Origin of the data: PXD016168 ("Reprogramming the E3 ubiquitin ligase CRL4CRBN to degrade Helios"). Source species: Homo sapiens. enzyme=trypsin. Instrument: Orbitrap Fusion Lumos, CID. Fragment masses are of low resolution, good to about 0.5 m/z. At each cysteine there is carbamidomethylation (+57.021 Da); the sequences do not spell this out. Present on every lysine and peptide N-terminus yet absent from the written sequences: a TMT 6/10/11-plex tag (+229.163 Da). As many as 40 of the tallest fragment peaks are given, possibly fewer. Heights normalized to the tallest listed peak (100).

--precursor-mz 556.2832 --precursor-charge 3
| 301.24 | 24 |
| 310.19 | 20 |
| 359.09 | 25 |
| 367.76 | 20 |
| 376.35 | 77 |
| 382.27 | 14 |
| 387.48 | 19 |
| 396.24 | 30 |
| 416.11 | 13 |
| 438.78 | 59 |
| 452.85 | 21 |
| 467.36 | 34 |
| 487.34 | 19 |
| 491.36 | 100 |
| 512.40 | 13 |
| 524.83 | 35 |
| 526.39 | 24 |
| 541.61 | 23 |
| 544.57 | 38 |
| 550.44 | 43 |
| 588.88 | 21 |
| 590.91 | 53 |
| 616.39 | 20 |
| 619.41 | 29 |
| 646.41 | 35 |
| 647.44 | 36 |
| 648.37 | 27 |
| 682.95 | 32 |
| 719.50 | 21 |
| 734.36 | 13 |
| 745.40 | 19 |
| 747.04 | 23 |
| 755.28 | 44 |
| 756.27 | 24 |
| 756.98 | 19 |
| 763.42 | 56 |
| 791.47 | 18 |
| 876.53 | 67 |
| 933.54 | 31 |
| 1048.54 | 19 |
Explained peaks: y_1 +K (376.35), y_2 +D (491.36), y_3 +Q (619.41), y_3²⁺ (310.19), y_4 +D (734.36), y_4²⁺ (367.76), y_5 +G (791.47), y_5²⁺ (396.24), y_6²⁺ +L (452.85), b_1 +A (301.24), b_5 (763.42), b_5²⁺ (382.27), b_6 +L (876.53), b_6²⁺ (438.78), b_7 +G (933.54), b_7²⁺ (467.36), b_8 +D (1048.54), b_8²⁺ (524.83), b_9²⁺ +Q (588.88), b_10²⁺ +D (646.41), y_5-H2O²⁺ (387.48), b_5-H2O (745.40), precursor-H2O³⁺ (550.44)
Call: AM(+15.99)AEDLGDQDK, 0.99
Modifications: oxidation on M2
Chemical formula: C63[13C]8H117N15[15N]2O26S
Monoisotopic mass: 1665.8285 Da
Precursor mass error: -0.5 ppm
Share of listed intensity explained: 64%
Cleavages seen: 7 of 10
Protein match: RNA polymerase-associated protein RTF1 homolog (RTF1, Q92541)
Organism: Homo sapiens
Measured neutral mass: 1665.828 Da